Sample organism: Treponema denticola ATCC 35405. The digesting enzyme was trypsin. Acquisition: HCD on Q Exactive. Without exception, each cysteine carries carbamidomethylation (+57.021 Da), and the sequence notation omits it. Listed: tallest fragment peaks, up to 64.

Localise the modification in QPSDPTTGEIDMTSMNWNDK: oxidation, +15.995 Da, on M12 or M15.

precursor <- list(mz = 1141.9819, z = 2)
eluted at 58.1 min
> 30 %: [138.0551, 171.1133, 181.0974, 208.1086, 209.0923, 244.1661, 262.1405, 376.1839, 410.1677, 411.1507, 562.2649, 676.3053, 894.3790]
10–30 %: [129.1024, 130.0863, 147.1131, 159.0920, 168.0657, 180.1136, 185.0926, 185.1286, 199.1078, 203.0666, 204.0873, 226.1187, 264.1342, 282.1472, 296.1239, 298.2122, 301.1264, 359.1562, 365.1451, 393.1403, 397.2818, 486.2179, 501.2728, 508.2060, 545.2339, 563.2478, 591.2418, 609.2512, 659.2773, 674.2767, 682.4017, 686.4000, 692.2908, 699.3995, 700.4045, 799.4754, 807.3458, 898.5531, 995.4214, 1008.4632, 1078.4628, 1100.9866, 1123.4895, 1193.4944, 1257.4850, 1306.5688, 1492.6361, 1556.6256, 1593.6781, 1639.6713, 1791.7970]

QPSDPTTGEIDM(ox)TSMNWNDK, with M12 as the site. There is a fit between y6 at 807.3458, y7 at 894.3790 and y8 at 995.4214 and M12, and none between y6 at 807.3458, y7 at 894.3790 and y8 at 995.4214 and M15.

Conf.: almost certain
Ion assignments: y1 +K at 147.11 | y2 +D at 262.14 | y3 +N at 376.18 | y4 +W at 562.26 | y5 +N at 676.31 | y6 +M at 807.35 | y7 +S at 894.38 | y8 +T at 995.42 | y10 +DM(ox) at 1257.49 | y13 +GEI at 1556.63 | b2 +QP at 226.12 | y1-18 at 129.10 | y1-17 at 130.09 | y3-17 at 359.16 | y4-17 at 545.23 | y5-17 at 659.28 | y9-64 at 1078.46 | y10-64 at 1193.49 | y11-64 at 1306.57 | y13-64 at 1492.64 | y14-64 at 1593.68 | y14-18 at 1639.67 | y16-64 at 1791.80 | b2-18 at 208.11 | b2-17 at 209.09 | b3-17 at 296.12 | b4-18 at 410.17 | b4-17 at 411.15 | b5-17 at 508.21 | b6-17 at 609.25 | b10-18 at 1008.46 | b11-18 at 1123.49 | int(PT-28) at 171.11 | int(PT-18) at 181.10 | int(PS) at 185.09 | int(PT) at 199.11 | int(SD) at 203.07 | int(PTTGE) at 486.22 | imm. W at 159.09